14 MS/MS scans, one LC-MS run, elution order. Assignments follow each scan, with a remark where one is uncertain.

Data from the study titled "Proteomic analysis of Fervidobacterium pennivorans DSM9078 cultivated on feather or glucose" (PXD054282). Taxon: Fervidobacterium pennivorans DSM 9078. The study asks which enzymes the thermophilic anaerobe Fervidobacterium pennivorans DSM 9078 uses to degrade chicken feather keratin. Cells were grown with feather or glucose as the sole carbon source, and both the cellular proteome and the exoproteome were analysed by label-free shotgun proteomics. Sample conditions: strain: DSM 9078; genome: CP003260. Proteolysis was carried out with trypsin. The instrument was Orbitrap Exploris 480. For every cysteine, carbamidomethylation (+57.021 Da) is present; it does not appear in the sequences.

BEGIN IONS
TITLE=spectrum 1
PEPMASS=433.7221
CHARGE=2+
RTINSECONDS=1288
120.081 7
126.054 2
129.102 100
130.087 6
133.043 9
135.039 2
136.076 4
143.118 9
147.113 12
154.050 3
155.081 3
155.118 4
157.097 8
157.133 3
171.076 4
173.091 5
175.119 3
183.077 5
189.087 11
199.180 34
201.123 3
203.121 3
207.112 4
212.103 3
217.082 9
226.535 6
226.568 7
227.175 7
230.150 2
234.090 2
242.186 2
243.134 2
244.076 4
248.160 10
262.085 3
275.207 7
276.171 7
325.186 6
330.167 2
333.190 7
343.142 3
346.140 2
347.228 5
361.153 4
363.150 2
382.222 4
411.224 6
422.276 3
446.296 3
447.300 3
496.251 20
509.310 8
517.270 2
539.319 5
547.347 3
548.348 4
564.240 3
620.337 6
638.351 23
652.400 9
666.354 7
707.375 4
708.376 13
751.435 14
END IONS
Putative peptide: EAGIYASR (prob. 65%)
Observed mass: 865.430 Da
Peak identities: y1 at 175.12; y3 at 333.19; y4 at 496.25; y6 at 666.35; b2-H2O at 183.08; a2 at 173.09; imm(Y) at 136.08

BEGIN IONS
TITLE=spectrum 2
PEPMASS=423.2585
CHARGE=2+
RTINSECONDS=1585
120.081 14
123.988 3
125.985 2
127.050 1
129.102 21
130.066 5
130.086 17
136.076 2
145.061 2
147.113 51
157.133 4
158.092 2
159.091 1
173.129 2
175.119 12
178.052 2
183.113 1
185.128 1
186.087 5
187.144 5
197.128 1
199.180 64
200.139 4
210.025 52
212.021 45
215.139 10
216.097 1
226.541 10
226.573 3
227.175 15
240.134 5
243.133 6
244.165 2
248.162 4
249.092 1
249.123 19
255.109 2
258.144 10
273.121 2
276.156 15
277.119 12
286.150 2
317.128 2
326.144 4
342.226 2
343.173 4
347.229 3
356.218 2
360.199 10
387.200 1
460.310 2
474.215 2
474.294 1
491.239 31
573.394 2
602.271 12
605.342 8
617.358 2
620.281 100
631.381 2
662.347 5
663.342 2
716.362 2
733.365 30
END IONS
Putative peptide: GSQLIVTK (prob. 40%); GSQLLVTK (prob. 40%)
The sequence fits with Ile and with Leu.
Observed mass: 844.502 Da
Peak identities (first sequence): y1 at 147.11; y2 at 248.16; y3 at 347.23; y4 at 460.31; y5 at 573.39; b2 at 145.06; b3 at 273.12; y1-H2O at 129.10; y1-NH3 at 130.09; y6-H2O++ at 342.23; b2-H2O at 127.05; b3-H2O at 255.11

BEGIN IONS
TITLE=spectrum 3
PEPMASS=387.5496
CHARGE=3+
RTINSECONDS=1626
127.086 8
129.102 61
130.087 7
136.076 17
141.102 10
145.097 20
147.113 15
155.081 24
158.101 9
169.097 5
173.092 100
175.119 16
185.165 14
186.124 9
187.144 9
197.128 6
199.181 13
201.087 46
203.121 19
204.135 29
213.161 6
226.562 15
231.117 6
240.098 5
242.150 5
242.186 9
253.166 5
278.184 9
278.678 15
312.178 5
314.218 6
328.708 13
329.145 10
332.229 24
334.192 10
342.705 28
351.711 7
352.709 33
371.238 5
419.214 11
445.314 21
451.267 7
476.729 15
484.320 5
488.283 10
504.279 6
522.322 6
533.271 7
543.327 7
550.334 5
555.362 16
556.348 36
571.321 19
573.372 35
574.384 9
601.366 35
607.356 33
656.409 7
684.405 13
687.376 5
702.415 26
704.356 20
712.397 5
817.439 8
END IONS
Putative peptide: MVIIAEGKDGK (prob. 90%)
PTMs: none
Explained intensity: 18%
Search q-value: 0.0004
Observed mass: 1159.627 Da
Specificity: one end was not made by the enzyme
Peak identities: y1 at 147.11; y2 at 204.14; y5 at 504.28; y7 at 704.36; y8 at 817.44; b2 at 231.12; y1-H2O at 129.10; y1-NH3 at 130.09; y2-H2O at 186.12; a2 at 203.12

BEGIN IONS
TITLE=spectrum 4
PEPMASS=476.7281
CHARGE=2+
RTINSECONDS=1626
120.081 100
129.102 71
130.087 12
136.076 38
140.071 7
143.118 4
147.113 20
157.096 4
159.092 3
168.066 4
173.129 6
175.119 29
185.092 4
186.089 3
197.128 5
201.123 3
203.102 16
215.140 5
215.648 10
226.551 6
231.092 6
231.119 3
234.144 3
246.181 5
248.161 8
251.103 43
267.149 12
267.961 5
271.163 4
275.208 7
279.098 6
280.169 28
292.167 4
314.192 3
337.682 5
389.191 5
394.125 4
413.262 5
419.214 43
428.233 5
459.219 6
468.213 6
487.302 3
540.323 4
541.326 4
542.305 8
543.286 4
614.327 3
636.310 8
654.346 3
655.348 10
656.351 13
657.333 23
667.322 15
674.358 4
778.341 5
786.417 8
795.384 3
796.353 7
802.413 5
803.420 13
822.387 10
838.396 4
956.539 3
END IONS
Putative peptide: DYDEVRR (prob. 90%)
PTMs: none
Explained intensity: 37%
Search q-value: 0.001
Observed mass: 951.442 Da
Specificity: one end was not made by the enzyme
Peak identities: y1 at 175.12; y4++ at 280.17; y5 at 674.36; y5++ at 337.68; y6++ at 419.21; b2 at 279.10; b3 at 394.13; b6 at 778.34; y2-NH3 at 314.19; y3-NH3 at 413.26; y4-H2O at 541.33; y4-NH3 at 542.31; y4-H2O++ at 271.16; y5-H2O at 656.35; y5-NH3 at 657.33; a2 at 251.10; precursor-NH3++ at 468.21; imm(Y) at 136.08

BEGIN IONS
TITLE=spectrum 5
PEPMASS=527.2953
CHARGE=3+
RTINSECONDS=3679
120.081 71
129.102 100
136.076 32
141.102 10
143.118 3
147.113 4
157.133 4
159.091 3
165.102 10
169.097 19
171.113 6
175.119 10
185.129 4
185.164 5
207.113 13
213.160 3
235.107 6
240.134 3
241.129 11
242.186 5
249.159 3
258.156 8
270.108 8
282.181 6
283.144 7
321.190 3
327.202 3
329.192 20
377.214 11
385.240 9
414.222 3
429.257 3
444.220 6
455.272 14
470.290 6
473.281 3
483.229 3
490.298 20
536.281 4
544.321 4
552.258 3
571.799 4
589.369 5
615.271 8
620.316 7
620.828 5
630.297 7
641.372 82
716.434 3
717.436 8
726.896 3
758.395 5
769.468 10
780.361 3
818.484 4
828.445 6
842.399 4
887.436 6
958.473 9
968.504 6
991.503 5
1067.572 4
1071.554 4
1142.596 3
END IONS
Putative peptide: VDGIKVTDYVITTR (prob. 90%)
PTMs: none
Explained intensity: 16%
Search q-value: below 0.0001
Observed mass: 1578.864 Da
Specificity: one end was not made by the enzyme
Peak identities: y1 at 175.12; y3 at 377.21; y4 at 490.30; y5 at 589.37; y8 at 968.50; y9 at 1067.57; b8 at 828.45; b9 at 991.50; y2-H2O at 258.16; imm(Y) at 136.08

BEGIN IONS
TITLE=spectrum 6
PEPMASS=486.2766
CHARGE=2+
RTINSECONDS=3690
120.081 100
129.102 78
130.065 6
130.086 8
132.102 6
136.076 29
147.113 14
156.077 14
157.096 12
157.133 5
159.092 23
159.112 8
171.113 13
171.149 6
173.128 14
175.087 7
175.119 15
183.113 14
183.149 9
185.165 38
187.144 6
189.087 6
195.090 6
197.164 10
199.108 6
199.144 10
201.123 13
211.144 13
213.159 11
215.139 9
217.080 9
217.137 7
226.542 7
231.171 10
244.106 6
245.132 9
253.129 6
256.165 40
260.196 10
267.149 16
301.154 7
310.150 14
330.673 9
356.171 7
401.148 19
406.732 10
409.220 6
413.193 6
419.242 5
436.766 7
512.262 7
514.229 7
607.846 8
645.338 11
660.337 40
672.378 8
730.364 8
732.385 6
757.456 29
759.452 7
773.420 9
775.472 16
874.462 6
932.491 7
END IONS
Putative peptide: KIFAHGWL (prob. 45%)
Observed mass: 970.539 Da
Peak identities: y1 at 132.10; y4 at 512.26; y6 at 730.36; imm(F) at 120.08; imm(W) at 159.09

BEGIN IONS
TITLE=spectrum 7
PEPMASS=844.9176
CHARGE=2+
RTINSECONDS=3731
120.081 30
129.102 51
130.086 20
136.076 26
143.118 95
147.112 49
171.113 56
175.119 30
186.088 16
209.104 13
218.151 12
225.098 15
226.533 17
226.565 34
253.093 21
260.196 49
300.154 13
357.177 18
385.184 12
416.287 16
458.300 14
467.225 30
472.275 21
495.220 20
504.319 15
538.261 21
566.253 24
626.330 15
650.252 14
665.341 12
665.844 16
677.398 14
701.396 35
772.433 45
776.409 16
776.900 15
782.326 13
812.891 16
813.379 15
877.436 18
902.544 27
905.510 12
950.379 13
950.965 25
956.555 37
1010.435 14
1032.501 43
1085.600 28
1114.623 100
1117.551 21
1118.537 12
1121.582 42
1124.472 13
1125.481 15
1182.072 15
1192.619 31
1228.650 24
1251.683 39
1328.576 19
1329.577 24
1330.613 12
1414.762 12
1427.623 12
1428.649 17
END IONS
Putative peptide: IEDHASELDNFGVLK isolated at M+2 (prob. 90%)
PTMs: none
Explained intensity: 34%
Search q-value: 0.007
Observed mass: 1687.821 Da (M+2 peak)
Peak identities: y1 at 147.11; y2 at 260.20; y4 at 416.29; y6 at 677.40; y8 at 905.51; y10 at 1121.58; y11 at 1192.62; y12++ at 665.34; b4 at 495.22; b5 at 566.25; b7 at 782.33; b9 at 1010.44; b10 at 1124.47; b12 at 1328.58; y1-H2O at 129.10; y1-NH3 at 130.09; a4 at 467.23; a5 at 538.26; imm(F) at 120.08; y12++ isotope at 665.84; b10 isotope at 1125.48; b12 isotope at 1329.58

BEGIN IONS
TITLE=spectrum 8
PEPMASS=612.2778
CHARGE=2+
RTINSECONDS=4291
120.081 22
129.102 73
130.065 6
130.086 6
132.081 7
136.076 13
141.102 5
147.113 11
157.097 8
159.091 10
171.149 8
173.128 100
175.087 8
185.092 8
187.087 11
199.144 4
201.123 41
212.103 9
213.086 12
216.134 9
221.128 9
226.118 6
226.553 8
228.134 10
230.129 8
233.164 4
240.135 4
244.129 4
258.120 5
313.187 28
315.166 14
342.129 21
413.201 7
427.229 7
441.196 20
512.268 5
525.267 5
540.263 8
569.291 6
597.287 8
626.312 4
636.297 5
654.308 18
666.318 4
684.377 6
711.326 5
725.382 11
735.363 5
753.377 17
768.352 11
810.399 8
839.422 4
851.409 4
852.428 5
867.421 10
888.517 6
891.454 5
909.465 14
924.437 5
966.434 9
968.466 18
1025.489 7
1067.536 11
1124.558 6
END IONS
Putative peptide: AWDNGFEAWK (prob. 50%)
Observed mass: 1222.541 Da
Peak identities: y1 at 147.11; y7 at 851.41; y8 at 966.43; b2 at 258.12; y1-H2O at 129.10; y1-NH3 at 130.09; a2 at 230.13; imm(F) at 120.08; imm(W) at 159.09

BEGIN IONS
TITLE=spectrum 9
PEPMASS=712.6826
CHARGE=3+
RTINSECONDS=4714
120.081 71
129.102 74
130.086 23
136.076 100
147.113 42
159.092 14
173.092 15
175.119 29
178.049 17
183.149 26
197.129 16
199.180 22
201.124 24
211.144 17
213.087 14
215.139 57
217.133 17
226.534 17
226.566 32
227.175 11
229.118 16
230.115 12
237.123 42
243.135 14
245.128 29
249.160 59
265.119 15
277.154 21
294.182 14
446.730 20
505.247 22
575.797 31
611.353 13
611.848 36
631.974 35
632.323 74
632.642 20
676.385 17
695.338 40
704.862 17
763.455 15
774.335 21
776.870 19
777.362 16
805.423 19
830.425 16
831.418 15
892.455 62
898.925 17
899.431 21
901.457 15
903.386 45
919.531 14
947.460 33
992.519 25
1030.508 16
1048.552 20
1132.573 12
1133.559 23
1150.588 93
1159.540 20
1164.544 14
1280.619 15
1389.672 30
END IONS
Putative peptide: ELPPFYPGDEVSEEMRLK (prob. 99%)
PTMs: none
Explained intensity: 41%
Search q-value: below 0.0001
Observed mass: 2135.026 Da
Specificity: one end was not made by the enzyme
Peak identities: y1 at 147.11; y5 at 676.39; y6 at 805.42; y7 at 892.46; y7++ at 446.73; y12 at 1389.67; y12++ at 695.34; y13++ at 776.87; y15++ at 898.93; y16++ at 947.46; y16+++ at 631.97; b2 at 243.14; b8 at 901.46; y1-H2O at 129.10; y1-NH3 at 130.09; a2 at 215.14; internal PPFY at 505.25; imm(F) at 120.08; imm(Y) at 136.08; y15++ isotope at 899.43

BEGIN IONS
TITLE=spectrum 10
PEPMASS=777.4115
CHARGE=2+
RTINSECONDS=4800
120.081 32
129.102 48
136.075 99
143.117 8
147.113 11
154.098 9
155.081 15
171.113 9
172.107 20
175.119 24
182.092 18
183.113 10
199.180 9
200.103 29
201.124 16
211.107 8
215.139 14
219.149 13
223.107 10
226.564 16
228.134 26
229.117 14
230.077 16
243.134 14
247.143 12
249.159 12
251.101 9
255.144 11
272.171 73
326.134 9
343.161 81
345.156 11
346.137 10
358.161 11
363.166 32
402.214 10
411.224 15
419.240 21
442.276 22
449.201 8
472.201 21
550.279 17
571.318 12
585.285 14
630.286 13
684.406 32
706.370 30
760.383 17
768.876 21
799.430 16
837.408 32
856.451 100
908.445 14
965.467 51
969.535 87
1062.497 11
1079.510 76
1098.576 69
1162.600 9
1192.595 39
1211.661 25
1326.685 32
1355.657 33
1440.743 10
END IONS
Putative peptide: INDLQ(+0.98)LGDIEGIPR (prob. 99%)
PTMs: deamidation on Q5
Explained intensity: 48%
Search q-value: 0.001
Observed mass: 1552.808 Da
Peak identities: y1 at 175.12; y2 at 272.17; y4 at 442.28; y5 at 571.32; y6 at 684.41; y7 at 799.43; y8 at 856.45; y9 at 969.54; y10 at 1098.58; y11 at 1211.66; y12 at 1326.69; y13 at 1440.74; b2 at 228.13; b3 at 343.16; b5 at 585.29; y2-NH3 at 255.14; b2-NH3 at 211.11; b3-NH3 at 326.13; internal LG-CO at 143.12; internal LG at 171.11; internal DL-CO at 201.12; internal LQ(+0.98)-CO at 215.14; internal DL at 229.12; internal ND at 230.08; internal LQ(+0.98) at 243.13; internal DLQ(+0.98) at 358.16; internal NDLQ(+0.98) at 472.20

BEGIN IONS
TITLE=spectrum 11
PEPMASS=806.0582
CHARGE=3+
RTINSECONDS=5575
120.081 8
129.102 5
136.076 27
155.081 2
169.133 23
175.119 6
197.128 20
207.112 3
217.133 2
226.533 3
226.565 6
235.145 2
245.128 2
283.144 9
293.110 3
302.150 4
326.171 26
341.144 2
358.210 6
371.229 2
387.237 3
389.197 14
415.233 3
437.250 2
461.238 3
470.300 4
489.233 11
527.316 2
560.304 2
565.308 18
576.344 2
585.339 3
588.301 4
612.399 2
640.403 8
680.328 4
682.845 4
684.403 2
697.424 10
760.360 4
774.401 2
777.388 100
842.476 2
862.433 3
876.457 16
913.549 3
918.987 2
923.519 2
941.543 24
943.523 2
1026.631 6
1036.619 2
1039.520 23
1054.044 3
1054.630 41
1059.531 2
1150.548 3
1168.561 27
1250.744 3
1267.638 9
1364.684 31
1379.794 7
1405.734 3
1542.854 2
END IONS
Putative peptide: YFGYGSQAHPSFVIDLFEPNK (prob. 45%)
Observed mass: 2415.153 Da
Peak identities: y3 at 358.21; y7 at 862.43; y12 at 1405.73; y1-H2O at 129.10; a2 at 283.14; imm(F) at 120.08; imm(Y) at 136.08

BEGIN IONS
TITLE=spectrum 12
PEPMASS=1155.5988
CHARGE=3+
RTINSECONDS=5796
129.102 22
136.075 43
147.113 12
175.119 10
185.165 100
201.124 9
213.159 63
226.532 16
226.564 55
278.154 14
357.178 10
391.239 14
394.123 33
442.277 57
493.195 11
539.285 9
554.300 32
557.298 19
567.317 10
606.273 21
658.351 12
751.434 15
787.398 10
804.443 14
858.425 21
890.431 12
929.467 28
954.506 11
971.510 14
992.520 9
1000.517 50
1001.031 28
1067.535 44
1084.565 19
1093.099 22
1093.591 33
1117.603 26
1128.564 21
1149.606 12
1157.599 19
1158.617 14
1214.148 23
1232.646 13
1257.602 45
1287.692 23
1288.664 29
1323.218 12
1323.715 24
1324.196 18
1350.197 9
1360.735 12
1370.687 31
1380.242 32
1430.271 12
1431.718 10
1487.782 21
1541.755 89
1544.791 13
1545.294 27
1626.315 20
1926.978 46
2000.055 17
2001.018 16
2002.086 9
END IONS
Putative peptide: LVYDDVNAFLEGKPEGDKLKDLAEHIYLMK isolated at M+1 (prob. 99%)
PTMs: none
Explained intensity: 51%
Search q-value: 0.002
Observed mass: 3463.775 Da (M+1 peak)
Peak identities: y1 at 147.11; y2 at 278.15; y3 at 391.24; y4 at 554.30; y6 at 804.44; y9 at 1117.60; y10 at 1232.65; y11 at 1360.74; y17 at 2000.06; y17++ at 1000.52; y19++ at 1093.10; y20++ at 1157.60; y21++ at 1214.15; y22++ at 1287.69; y23++ at 1323.22; y24++ at 1380.24; y27++ at 1544.79; y28++ at 1626.32; b2 at 213.16; b5 at 606.27; b8 at 890.43; y1-H2O at 129.10; y19-NH3++ at 1084.57; a2 at 185.17; precursor-NH3+++ at 1149.61; internal YDD at 394.12; internal VYDD at 493.20; imm(Y) at 136.08; y19++ isotope at 1093.59; y23++ isotope at 1323.72; y27++ isotope at 1545.29

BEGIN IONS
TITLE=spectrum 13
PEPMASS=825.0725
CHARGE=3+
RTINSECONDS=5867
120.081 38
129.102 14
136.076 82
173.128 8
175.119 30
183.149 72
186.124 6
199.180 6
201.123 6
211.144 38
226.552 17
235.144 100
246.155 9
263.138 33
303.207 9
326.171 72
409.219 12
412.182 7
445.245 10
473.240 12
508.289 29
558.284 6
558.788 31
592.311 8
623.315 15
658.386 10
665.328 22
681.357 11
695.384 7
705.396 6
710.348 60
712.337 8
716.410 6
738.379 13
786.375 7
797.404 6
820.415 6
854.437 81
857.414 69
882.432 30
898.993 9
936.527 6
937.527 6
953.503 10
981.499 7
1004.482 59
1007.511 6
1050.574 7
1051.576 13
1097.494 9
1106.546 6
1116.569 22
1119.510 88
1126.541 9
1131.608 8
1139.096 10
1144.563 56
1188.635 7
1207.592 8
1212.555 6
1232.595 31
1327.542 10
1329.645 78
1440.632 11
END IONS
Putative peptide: YVGSGKLDGN(-17.03)GIPLDFFSDVYAR (prob. 70%)
Observed mass: 2472.196 Da
Peak identities: y1 at 175.12; y2 at 246.16; y3 at 409.22; y4 at 508.29; y5 at 623.32; y6 at 710.35; y7 at 857.41; y8 at 1004.48; y9 at 1119.51; y10 at 1232.60; y11 at 1329.65; y11++ at 665.33; b2 at 263.14; b6 at 592.31; b7 at 705.40; b8 at 820.42; b12 at 1144.56; b17++ at 882.43; b12-H2O at 1126.54; a2 at 235.14; a12 at 1116.57; internal IP-CO at 183.15; internal GK at 186.12; internal IP at 211.14; internal PLD at 326.17; internal PLDF at 473.24; imm(F) at 120.08; imm(Y) at 136.08

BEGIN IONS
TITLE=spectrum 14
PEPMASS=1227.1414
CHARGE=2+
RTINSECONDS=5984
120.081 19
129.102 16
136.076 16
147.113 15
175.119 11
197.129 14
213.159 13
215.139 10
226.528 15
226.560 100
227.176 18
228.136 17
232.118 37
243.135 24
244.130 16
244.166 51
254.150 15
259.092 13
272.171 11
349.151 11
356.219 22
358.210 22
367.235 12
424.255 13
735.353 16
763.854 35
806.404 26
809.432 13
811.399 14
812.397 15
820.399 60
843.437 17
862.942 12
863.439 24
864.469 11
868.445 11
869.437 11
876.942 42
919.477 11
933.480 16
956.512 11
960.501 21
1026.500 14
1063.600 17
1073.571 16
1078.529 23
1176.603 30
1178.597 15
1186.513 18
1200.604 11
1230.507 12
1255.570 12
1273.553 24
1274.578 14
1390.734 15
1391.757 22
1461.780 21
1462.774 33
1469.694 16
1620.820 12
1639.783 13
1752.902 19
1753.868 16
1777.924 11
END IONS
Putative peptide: LGLHEGAGQYCSPVGLIILELVD (prob. 85%)
PTMs: only the fixed ones
Explained intensity: 32%
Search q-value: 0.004
Observed mass: 2452.268 Da
Specificity: one end was not made by the enzyme
Peak identities: b9 at 863.44; b10 at 1026.50; b11 at 1186.51; b12 at 1273.55; b14 at 1469.69; b14++ at 735.35; b15++ at 763.85; b16 at 1639.78; b16++ at 820.40; b17 at 1752.90; b17++ at 876.94; b18++ at 933.48; b12-H2O at 1255.57; b16-H2O++ at 811.40; internal PVG at 254.15; internal GQY at 349.15; internal ILE at 356.22; internal PVGL at 367.24; imm(Y) at 136.08